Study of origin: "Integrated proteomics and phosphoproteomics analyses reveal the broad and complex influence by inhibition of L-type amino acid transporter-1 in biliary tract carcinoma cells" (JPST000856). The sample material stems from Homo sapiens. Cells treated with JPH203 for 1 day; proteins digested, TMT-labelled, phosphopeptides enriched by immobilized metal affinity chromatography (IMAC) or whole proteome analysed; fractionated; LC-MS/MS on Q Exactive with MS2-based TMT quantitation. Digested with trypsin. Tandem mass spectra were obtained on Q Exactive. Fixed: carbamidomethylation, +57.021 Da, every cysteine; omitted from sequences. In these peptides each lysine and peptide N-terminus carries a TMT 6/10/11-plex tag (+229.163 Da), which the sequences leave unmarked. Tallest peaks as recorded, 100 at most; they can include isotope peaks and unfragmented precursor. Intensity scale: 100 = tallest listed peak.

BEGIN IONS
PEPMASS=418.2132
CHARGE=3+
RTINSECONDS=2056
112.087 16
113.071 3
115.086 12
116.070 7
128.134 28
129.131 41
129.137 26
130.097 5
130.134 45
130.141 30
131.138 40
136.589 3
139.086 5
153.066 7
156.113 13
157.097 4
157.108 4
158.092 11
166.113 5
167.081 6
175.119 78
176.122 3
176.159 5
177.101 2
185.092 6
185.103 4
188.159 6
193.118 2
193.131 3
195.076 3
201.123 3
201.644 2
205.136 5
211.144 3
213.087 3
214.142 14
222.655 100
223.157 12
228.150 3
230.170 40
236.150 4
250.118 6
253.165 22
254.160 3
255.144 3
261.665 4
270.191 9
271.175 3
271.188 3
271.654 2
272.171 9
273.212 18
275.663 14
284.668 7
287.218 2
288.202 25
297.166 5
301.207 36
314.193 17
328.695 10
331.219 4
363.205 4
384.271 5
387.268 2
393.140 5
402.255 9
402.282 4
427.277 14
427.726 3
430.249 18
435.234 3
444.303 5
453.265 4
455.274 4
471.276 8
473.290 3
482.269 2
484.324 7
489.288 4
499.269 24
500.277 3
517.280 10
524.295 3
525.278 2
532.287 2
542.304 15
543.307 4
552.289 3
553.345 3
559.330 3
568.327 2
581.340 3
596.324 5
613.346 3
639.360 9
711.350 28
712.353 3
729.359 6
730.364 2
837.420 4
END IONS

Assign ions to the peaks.
| m/z | ion |
|---|---|
| 112.087 | Imm-R-NH3 |
| 128.134 | tag reporter |
| 129.131 | tag reporter |
| 129.137 | tag reporter |
| 130.134 | tag reporter |
| 130.141 | tag reporter |
| 131.138 | tag reporter |
| 157.108 | y1-H2O |
| 158.092 | y1-NH3 |
| 166.113 | y2 2+ |
| 175.119 | y1 |
| 176.122 | y1 13C |
| 185.092 | int. PD-CO |
| 213.087 | int. PD |
| 214.142 | y3-NH3 2+ |
| 222.655 | y3 2+ |
| 223.157 | y3 2+ 13C |
| 230.170 | intact tag |
| 270.191 | int. LR |
| 271.654 | y4-NH3 2+ |
| 273.212 | a1 |
| 301.207 | b1 |
| 314.193 | y2-NH3 |
| 328.695 | y5 2+ |
| 331.219 | y2 |
| 363.205 | y6-H3PO4 2+ |
| 402.255 | a2 |
| 427.277 | y3-NH3 |
| 427.726 | y7-H3PO4 2+ |
| 430.249 | b2 |
| 444.303 | y3 |
| 482.269 | int. PDLR |
| 499.269 | b3-H3PO4 |
| 542.304 | y4-NH3 |
| 543.307 | y4-NH3 13C |
| 559.330 | y4 |
| 596.324 | b4-H3PO4 |
| 639.360 | y5-NH3 |
| 711.350 | b5-H3PO4 |
| 712.353 | b5-H3PO4 13C |

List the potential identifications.
AES[+79.9663]PDLRR
Chance of being right: 99%

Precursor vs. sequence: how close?
The mass error is +0.2 ppm, as the calculated m/z is 418.2131.